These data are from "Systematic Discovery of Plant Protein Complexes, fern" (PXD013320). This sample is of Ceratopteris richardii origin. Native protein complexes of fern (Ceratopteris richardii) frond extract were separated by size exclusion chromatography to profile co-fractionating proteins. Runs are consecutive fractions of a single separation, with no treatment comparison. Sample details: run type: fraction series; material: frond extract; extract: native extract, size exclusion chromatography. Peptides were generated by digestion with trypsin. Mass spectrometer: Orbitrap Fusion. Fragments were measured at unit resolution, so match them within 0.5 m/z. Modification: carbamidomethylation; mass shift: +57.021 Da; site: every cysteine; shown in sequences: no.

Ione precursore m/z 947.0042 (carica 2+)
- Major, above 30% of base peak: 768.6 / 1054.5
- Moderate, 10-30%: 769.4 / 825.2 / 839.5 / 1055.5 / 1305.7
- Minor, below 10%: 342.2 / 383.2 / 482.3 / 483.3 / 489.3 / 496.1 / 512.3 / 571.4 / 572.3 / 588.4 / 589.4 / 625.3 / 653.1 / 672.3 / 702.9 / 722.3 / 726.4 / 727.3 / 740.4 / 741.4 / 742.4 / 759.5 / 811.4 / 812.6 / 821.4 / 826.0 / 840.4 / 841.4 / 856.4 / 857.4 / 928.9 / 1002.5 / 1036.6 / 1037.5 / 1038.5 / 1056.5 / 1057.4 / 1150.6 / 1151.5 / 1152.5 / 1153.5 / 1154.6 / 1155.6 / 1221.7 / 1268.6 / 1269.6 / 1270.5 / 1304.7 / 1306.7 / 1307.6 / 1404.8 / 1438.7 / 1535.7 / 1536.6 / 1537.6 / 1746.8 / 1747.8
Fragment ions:
b6	625.3
y6	672.3
b7	740.4
y15++	768.6
b8-H2O	821.4
y16++	825.2
b8	839.5
b8 isotope	840.4
y8	856.4
y8 isotope	857.4
y10	1054.5
y10 isotope	1055.5
y11	1153.5
y11 isotope	1154.6
y12	1268.6
y12 isotope	1269.6
y15	1535.7
y15 isotope	1536.6
Possible sequences:
  MILPGLDVPTPSPEEVAK: 99%
Calculated monoisotopic mass: 1891.9965 Da
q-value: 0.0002
Protein match: Fructose-bisphosphate aldolase (KP509_21G074600, A0A8T2SEK4)
Taxon: Ceratopteris richardii
Precursor neutral mass: 1891.994 Da
Order not fixed by the main ion series: M1-I2, P4-L6, P9-T10, P11-S12, P13-K18